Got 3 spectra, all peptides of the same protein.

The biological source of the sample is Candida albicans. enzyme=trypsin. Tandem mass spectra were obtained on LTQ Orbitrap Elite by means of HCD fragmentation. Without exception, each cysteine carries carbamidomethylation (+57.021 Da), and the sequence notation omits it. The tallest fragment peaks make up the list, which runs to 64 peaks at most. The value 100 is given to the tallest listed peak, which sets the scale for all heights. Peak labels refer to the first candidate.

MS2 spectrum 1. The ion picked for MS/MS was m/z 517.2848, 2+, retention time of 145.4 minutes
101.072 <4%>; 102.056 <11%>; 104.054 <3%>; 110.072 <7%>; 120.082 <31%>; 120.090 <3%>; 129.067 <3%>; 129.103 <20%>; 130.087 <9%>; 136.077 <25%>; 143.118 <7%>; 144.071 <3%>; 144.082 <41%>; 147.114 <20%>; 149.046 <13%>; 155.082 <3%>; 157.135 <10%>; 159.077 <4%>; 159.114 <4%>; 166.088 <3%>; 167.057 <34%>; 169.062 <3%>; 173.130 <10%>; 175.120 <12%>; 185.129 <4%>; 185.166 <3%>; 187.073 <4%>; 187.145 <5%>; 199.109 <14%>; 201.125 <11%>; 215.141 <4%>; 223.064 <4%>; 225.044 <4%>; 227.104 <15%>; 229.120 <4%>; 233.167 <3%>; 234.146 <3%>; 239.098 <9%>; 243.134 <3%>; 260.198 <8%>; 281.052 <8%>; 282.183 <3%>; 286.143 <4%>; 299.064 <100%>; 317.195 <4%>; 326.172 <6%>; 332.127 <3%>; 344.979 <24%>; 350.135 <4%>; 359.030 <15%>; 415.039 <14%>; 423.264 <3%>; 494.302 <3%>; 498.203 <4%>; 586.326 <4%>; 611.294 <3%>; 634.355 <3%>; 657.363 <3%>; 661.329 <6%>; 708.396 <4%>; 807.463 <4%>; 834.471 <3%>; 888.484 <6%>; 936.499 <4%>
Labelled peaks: 147.114: y1, 260.198: y2, 423.264: y3, 494.302: y4, 708.396: y6, 807.463: y7, 936.499: y8, 227.104: b2, 326.172: b3, 129.103: y1-H2O, 130.087: y1-NH3, 199.109: a2, 102.056: Imm-E, 136.077: Imm-Y
Best hit: PEVVDAYIK (confidence 0.99)

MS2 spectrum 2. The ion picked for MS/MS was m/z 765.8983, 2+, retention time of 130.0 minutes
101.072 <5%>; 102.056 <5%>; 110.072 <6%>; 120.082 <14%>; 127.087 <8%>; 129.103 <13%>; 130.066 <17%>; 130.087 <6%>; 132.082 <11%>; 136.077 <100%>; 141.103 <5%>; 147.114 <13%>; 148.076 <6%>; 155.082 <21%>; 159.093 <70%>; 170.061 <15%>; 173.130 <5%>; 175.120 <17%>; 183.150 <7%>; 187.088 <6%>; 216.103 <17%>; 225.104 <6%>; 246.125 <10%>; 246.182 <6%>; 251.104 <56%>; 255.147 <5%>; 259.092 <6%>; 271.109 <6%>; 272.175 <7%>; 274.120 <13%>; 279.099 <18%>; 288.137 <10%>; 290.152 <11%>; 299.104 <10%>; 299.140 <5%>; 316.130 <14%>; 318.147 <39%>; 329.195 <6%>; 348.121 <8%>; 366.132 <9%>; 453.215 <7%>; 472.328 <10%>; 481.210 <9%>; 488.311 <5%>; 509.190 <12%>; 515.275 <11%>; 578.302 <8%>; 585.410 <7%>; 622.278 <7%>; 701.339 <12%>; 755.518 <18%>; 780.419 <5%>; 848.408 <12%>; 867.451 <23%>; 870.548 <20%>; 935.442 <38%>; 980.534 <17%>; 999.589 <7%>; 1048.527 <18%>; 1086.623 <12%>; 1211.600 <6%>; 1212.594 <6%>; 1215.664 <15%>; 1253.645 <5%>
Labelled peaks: 175.120: y1, 472.328: y4, 585.410: y5, 755.518: y7, 870.548: y8, 999.589: y9, 1086.623: y10, 1215.664: y11, 316.130: b2, 288.137: a2, 102.056: Imm-E, 159.093: Imm-W
Best hit: WEESEN[Deamidated]GLIALIR (confidence 0.99)

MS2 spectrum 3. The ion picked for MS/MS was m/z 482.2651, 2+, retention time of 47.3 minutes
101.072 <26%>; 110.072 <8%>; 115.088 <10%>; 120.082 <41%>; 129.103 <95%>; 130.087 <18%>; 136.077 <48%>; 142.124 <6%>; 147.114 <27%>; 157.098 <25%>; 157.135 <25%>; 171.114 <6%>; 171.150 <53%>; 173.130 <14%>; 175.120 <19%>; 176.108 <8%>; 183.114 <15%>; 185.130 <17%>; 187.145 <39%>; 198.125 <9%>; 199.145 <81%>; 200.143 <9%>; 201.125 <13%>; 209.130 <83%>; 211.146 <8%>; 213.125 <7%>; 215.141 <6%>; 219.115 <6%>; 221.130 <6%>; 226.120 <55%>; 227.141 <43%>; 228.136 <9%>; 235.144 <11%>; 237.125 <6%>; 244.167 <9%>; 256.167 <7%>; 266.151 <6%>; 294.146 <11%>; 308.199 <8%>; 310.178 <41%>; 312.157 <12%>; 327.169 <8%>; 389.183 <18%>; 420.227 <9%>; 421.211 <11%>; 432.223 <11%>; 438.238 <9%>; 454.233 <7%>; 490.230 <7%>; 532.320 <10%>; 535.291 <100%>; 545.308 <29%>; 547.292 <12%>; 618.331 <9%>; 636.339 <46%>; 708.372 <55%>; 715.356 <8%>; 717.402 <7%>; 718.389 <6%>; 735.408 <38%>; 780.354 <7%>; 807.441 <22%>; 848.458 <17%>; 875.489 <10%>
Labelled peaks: 175.120: y1, 432.223: y3, 545.308: y4, 708.372: y5, 807.441: y6, 157.098: b2, 256.167: b3, 532.320: b5, 129.103: a2, 101.072: Imm-Q, 136.077: Imm-Y
Best hit: GVVYLQER (confidence 0.90)

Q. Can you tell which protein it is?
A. Mitochondrial import inner membrane translocase subunit TIM44 (TIM44, Q5A7M2).

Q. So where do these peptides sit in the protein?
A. GVVYLQER (228-235), WEESENGLIALIR (236-248), PEVVDAYIK (292-300).

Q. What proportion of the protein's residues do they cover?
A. That is 30 of 424 residues, so 7%.